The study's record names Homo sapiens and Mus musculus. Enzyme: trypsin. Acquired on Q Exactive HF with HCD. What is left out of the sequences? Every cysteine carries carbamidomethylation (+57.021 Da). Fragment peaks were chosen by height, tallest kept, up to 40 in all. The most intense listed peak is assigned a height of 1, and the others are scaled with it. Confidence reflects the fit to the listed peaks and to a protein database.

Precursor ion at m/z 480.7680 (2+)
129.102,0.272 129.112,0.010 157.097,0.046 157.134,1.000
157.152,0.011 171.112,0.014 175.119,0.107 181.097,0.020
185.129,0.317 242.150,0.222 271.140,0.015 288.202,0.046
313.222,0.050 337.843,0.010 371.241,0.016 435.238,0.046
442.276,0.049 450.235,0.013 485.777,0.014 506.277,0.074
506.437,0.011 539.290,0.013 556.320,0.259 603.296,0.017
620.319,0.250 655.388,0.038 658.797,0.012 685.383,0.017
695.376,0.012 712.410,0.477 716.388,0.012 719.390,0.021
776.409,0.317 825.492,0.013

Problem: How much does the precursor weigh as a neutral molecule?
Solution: In daltons, 959.521, from (m/z − 1.00728) × 2.

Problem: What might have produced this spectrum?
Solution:
- ALGVNAM[Oxidation]LR, probability 0.99

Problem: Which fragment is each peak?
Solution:
a2+	157.13
y7-CH4SO+	712.41
b2+	185.13
y7+	776.41
internal-GV-CO	129.10
y5-CH4SO+	556.32
y5+	620.32
b3+	242.15
y1+	175.12
y4+	506.28
y4-CH4SO+	442.28
y3+	435.24
y2+	288.20
internal-GV	157.10
y6-CH4SO+	655.39
y6+	719.39
y5-NH3+	603.30
y3-CH4SO+	371.24
internal-GVN	271.14
internal-LG	171.11
y8-CH4SO+	825.49
Imm-R	129.11